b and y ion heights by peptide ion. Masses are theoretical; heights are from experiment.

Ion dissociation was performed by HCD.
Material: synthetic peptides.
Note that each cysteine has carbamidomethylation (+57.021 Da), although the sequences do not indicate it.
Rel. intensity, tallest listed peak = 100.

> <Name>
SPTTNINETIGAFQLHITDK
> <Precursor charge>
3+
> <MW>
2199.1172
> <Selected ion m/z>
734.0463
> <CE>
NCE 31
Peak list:
147.113|14 [y1] / 185.092|29 [b2] / 262.140|11 [y2] / 286.140|13 [b3] / 307.169|3 [y5++] / 363.187|38 [y3] /
387.187|3 [b4] / 427.740|2 [y7++] / 476.271|21 [y4] / 501.230|10 [b5] / 501.274|8 [y8++] / 536.793|8 [y9++] /
565.304|23 [y10++] / 613.330|47 [y5] / 614.314|33 [b6] / 621.846|9 [y11++] / 672.370|4 [y12++] / 726.414|35 [y6] /
728.357|16 [b7] / 736.891|9 [y13++] / 793.912|22 [y14++] / 850.454|10 [y15++] / 854.473|26 [y7] / 857.400|18 [b8] /
907.476|13 [y16++] / 958.000|13 [y17++] / 958.448|25 [b9] / 1001.541|39 [y8] / 1008.523|10 [y18++] / 1072.579|16 [y9] /
1128.553|3 [b11] / 1129.600|100 [y10] / 1199.590|3 [b12] / 1242.684|17 [y11] / 1343.732|14 [y12] / 1472.774|2 [y13] /
1586.817|2 [y14]

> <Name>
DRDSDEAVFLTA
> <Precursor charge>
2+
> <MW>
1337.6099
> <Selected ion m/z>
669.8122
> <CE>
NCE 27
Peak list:
191.103|53 [y2] / 304.187|6 [y3] / 395.154|6 [b7++] / 444.688|22 [b8++] / 451.255|4 [y4] / 518.223|26 [b9++] /
574.765|6 [b10++] / 589.221|4 [b5] / 625.288|26 [b11++] / 718.264|4 [b6] / 789.301|25 [b7] / 888.369|100 [b8] /
1035.438|86 [b9] / 1148.522|48 [b10]

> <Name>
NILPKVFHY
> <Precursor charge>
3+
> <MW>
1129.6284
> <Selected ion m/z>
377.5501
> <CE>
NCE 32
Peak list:
182.081|29 [y1] / 319.140|47 [y2] / 347.190|6 [y5++] / 395.716|100 [y6++] / 452.258|11 [y7++] / 466.208|28 [y3] /
565.277|35 [y4] / 693.372|38 [y5] / 790.425|19 [y6]

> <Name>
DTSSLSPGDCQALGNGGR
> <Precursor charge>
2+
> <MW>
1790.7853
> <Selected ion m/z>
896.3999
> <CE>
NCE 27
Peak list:
175.119|1 [y1] / 217.082|4 [b2] / 232.140|1 [y2] / 289.162|6 [y3] / 304.114|2 [b3] / 391.146|6 [b4] /
403.205|3 [y4] / 460.226|22 [y5] / 504.230|9 [b5] / 591.262|24 [b6] / 601.273|56 [y12++] / 644.347|7 [y7] /
644.789|26 [y13++] / 688.315|1 [b7] / 701.331|3 [y14++] / 744.847|2 [y15++] / 745.336|2 [b8] / 772.406|2 [y8] /
788.363|4 [y16++] / 860.363|1 [b9] / 932.437|7 [y9] / 1020.394|1 [b10] / 1047.464|3 [y10] / 1104.485|6 [y11] /
1148.452|1 [b11] / 1201.538|100 [y12] / 1219.490|2 [b12] / 1288.570|37 [y13] / 1332.574|2 [b13] / 1401.654|3 [y14] /
1488.686|1 [y15] / 1503.638|1 [b15]

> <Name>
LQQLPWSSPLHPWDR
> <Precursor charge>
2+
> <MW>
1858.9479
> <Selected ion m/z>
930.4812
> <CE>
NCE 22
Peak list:
175.119|9 [y1] / 242.150|17 [b2] / 370.208|36 [b3] / 483.293|28 [b4] / 573.278|57 [y4] / 689.339|24 [y11++] /
710.337|10 [y5] / 745.881|9 [y12++] / 809.910|26 [y13++] / 873.939|3 [y14++] / 920.474|13 [y7] / 1007.506|13 [y8] /
1094.538|4 [y9] / 1280.617|3 [y10] / 1287.684|39 [b11] / 1377.670|100 [y11] / 1490.754|4 [y12] / 1618.812|3 [y13] /
1685.844|7 [b14]

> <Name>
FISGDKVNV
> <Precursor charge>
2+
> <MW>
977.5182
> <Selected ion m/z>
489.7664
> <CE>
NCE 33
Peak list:
118.086|4 [y1] / 232.129|5 [y2] / 261.160|28 [b2] / 331.198|2 [y3] / 348.192|2 [b3] / 405.213|1 [b4] /
520.240|1 [b5] / 574.320|5 [y5] / 631.341|13 [y6] / 648.335|1 [b6] / 718.373|100 [y7] / 747.404|3 [b7] /
831.457|7 [y8] / 861.446|2 [b8]

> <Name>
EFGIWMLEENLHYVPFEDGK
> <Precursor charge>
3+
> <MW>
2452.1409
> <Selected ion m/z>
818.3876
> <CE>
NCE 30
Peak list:
147.113|8 [y1] / 204.134|23 [y2] / 277.118|12 [b2] / 319.161|18 [y3] / 334.140|35 [b3] / 447.224|9 [b4] /
448.204|9 [y4] / 546.261|3 [y9++] / 595.272|4 [y5] / 633.303|3 [b5] / 692.325|100 [y6] / 724.346|8 [y12++] /
788.868|18 [y13++] / 791.393|21 [y7] / 845.410|42 [y14++] / 910.930|38 [y15++] / 954.457|18 [y8] / 1003.969|45 [y16++] /
1089.022|10 [y18++] / 1091.516|17 [y9] / 1204.600|6 [y10] / 1318.643|3 [y11] / 1576.728|3 [y13]

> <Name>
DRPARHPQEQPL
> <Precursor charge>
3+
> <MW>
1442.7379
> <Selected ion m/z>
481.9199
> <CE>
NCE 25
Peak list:
132.102|1 [y1] / 229.155|29 [y2] / 272.135|1 [b2] / 357.213|1 [y3] / 367.196|3 [b6++] / 369.188|1 [b3] /
479.752|3 [b8++] / 544.273|10 [b9++] / 596.326|1 [b5] / 608.302|100 [b10++] / 656.829|1 [b11++] / 711.367|1 [y6]

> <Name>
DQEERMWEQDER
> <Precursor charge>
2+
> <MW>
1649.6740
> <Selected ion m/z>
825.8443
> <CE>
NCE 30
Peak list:
175.119|14 [y1] / 244.093|4 [b2] / 304.162|100 [y2] / 373.135|3 [b3] / 419.188|3 [y3] / 547.247|9 [y4] /
575.259|10 [y8++] / 639.780|18 [y9++] / 658.279|4 [b5] / 676.290|3 [y5] / 704.302|3 [y10++] / 768.331|85 [y11++] /
789.320|3 [b6] / 862.369|5 [y6] / 975.399|5 [b7] / 993.409|5 [y7] / 1104.442|11 [b8] / 1232.500|8 [b9] /
1347.527|58 [b10] / 1476.570|5 [b11]

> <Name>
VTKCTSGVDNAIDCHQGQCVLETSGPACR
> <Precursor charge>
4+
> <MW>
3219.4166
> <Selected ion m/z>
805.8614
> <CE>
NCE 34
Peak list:
175.119|24 [y1] / 201.123|10 [b2] / 252.123|10 [y4++] / 280.634|6 [y5++] / 335.150|9 [y2] / 406.187|11 [y3] /
489.249|10 [b4] / 503.239|60 [y4] / 531.748|10 [b10++] / 560.261|100 [y5] / 567.266|16 [b11++] / 647.293|79 [y6] /
677.329|10 [b6] / 711.303|7 [b19+++] / 734.350|10 [b7] / 748.341|96 [y7] / 833.419|14 [b8] / 850.386|8 [y15++] /
877.383|84 [y8] / 893.896|7 [b16++] / 922.407|9 [b17++] / 948.445|15 [b9] / 986.436|33 [b18++] / 990.467|50 [y9] /
1066.451|19 [b19++] / 1115.986|16 [b20++] / 1133.526|10 [b11]

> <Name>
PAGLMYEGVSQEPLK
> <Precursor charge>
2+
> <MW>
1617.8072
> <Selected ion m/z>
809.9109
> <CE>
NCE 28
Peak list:
147.113|29 [y1] / 169.097|37 [b2] / 226.119|71 [b3] / 339.203|100 [b4] / 357.250|60 [y3] / 470.243|50 [b5] /
633.307|30 [b6] / 697.355|15 [y12++] / 701.383|48 [y6] / 762.349|28 [b7] / 857.473|76 [y8] / 918.439|21 [b9] /
986.515|77 [y9] / 1149.579|100 [y10] / 1280.619|74 [y11] / 1450.725|33 [y13]

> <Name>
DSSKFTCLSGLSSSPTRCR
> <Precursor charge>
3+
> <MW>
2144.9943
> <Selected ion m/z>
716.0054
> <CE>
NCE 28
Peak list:
175.119|8 [y1] / 203.066|3 [b2] / 418.193|5 [b4] / 475.727|2 [y8++] / 560.780|5 [y10++] / 565.262|9 [b5] /
604.296|10 [y11++] / 660.838|11 [y12++] / 666.309|3 [b6] / 689.351|4 [y5] / 740.853|23 [y13++] / 791.377|68 [y14++] /
864.911|100 [y15++] / 928.959|8 [y16++] / 972.475|7 [y17++]

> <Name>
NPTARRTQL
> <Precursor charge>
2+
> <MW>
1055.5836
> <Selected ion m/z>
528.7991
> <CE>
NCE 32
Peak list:
132.102|12 [y1] / 212.103|23 [b2] / 260.160|6 [y2] / 313.151|4 [b3] / 348.699|18 [b6++] / 372.727|5 [y6++] /
399.222|18 [b7++] / 423.251|4 [y7++] / 463.252|100 [b8++] / 471.778|24 [y8++] / 517.309|15 [y4] / 540.289|6 [b5]